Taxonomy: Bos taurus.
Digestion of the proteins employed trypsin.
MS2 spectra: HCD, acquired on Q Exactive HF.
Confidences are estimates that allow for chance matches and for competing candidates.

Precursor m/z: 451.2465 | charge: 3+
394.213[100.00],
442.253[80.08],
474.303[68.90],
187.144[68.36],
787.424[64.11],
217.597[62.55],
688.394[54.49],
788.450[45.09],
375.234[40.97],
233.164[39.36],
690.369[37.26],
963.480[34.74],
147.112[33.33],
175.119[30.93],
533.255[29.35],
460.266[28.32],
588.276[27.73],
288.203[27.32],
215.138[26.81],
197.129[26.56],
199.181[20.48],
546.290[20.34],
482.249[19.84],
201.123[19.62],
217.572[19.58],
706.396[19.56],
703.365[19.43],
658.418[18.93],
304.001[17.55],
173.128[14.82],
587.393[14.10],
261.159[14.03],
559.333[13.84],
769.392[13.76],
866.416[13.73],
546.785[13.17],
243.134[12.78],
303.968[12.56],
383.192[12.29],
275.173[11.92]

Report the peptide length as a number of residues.
A total of 11 residues.

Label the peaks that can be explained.
147.112 y1 +K, 275.173 y2 +Q, 533.255 y4 +EE, 703.365 y6 +GL, 866.416 y7 +Y, 963.480 y8 +P, 482.249 y8 2+, 546.290 y9 2+ +K, 261.159 b2 +FL, 706.396 b6, 688.394 b6-H2O, 233.164 a2

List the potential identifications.
1. FLKPYGLEEQK	very strong

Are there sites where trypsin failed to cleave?
No missed sites.

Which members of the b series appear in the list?
b2 and b6.

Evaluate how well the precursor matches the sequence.
We calculate m/z 451.2467, so the error is -0.5 ppm.